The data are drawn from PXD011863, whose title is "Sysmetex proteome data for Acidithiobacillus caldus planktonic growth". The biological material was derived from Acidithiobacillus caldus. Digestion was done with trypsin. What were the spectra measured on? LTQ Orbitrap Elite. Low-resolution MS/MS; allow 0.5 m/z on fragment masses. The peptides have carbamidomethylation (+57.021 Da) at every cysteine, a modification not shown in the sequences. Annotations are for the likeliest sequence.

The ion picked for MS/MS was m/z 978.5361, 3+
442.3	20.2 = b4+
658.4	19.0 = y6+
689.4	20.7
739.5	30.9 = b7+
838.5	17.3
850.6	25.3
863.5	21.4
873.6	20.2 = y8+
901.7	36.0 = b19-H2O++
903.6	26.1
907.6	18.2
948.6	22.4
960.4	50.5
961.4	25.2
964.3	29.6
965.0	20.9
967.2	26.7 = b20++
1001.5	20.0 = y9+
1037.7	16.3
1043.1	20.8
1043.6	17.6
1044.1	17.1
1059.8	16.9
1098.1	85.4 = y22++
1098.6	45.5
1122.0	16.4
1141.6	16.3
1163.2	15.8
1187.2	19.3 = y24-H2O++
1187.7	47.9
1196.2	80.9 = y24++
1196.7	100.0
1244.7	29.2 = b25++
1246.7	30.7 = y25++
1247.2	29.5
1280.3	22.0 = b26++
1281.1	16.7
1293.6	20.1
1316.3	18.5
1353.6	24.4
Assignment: AAWITPVPGGVGPMTVATLLQNTVLAAER
Confidence in the match: 60%
Alternative assignments: something unlisted, 40%